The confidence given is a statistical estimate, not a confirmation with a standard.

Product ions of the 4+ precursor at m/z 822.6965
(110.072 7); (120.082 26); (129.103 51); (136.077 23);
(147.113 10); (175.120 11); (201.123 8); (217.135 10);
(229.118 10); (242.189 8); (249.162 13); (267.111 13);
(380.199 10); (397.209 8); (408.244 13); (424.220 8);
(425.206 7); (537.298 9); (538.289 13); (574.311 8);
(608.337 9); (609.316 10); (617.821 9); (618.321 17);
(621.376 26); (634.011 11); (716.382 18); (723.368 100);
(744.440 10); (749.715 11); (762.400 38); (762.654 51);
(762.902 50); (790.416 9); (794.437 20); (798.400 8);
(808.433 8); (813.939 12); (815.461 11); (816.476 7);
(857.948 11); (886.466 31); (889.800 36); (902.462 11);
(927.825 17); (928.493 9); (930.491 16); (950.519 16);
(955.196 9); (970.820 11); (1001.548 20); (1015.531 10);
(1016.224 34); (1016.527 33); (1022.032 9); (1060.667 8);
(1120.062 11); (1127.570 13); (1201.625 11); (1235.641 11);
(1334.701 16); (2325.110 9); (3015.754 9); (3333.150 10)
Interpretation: IKHEIPAVEELEKGPWPSFVADAKQEALR
ID confidence: good
Competing matches: none close
PTMs: none
Chemical formula: C150H235N39O44
Error: +6.6 ppm
Matched intensity: 42%
Bond coverage: 12 of 28
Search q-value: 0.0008
Protein match: Dissimilatory sulfite reductase alpha subunit (SAMN02745219_00872, A0A1M6D9M2)
Protein positions: 37-65
Fragment annotation: 110.072 (Imm-H); 120.082 (Imm-F); 175.120 (y1+); 242.189 (b2+); 397.209 (int. PAVE); 408.244 (y7++); 621.376 (b5+); 634.011 (y17+++); 716.382 (y13++); 744.440 (y6+); 762.400 (y27++++); 762.654 (y27++++ M+1); 762.902 (y27++++ M+2); 815.461 (y7+); 857.948 (y15++); 886.466 (y16++); 889.800 (y24+++); 930.491 (y8+); 950.519 (y17++); 1001.548 (y9+); 1127.570 (y20-NH3++); 1334.701 (y12+)

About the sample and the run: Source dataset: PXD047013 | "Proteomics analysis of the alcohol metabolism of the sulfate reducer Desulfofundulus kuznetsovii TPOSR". The sample was sourced from Desulfofundulus sp. TPOSR. Experimental condition: strain: TPOSR (DSM 110707); genome: GCF_011393055.1; material: cells; treatment: lactate (20 mM) as electron donor; time: mid-exponential phase. The proteins were cleaved with trypsin. Fragmentation was carried out by HCD, with Orbitrap Exploris 480 as the instrument.